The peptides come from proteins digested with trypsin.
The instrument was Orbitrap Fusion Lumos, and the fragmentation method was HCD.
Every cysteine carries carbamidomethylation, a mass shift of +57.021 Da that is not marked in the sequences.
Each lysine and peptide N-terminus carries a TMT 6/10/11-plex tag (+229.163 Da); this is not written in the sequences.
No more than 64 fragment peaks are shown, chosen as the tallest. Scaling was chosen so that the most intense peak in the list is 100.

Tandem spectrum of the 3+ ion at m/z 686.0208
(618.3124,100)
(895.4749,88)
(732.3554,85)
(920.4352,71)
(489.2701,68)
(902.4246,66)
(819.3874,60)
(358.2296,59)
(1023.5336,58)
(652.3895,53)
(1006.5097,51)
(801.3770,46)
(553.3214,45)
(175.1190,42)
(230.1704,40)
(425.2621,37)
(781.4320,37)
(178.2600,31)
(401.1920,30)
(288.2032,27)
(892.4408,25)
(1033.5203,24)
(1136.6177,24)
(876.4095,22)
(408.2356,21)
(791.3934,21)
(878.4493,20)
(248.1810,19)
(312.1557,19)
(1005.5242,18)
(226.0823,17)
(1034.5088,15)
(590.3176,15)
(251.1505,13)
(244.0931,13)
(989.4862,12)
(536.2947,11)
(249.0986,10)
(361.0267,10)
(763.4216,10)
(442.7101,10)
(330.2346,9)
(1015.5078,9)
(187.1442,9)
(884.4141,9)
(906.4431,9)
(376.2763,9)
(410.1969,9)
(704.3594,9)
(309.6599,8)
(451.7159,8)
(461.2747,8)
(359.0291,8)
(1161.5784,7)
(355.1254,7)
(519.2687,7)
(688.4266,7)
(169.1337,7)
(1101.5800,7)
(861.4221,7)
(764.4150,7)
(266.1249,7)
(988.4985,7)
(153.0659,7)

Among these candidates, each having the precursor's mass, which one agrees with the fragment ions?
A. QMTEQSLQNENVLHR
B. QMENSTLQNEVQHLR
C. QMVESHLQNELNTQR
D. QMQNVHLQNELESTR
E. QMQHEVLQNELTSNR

Choice B (QMENSTLQNEVQHLR). b and y ions matched in the spectrum: 5 for A, 17 for B, 3 for C, 3 for D and 4 for E.

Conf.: 99%
Assignments: 175.1190 y1, 226.0823 int(EN-H2O), 230.1704 tag ion, 244.0931 int(EN), 251.1505 int(HL), 266.1249 int(QH), 288.2032 y2, 330.2346 a1, 358.2296 b1, 408.2356 y3-NH3, 425.2621 y3, 461.2747 a2, 489.2701 b2, 536.2947 y4-NH3, 553.3214 y4, 590.3176 a3, 618.3124 b3, 652.3895 y5, 704.3594 a4, 732.3554 b4, 763.4216 y6-H2O, 781.4320 y6, 791.3934 a5, 801.3770 b5-H2O, 819.3874 b5, 876.4095 b13-NH3++, 878.4493 y7-NH3, 892.4408 a6, 895.4749 y7, 902.4246 b6-H2O, 920.4352 b6, 1005.5242 y8-H2O, 1006.5097 y8-NH3, 1015.5078 b7-H2O, 1023.5336 y8, 1033.5203 b7, 1136.6177 y9, 1161.5784 b8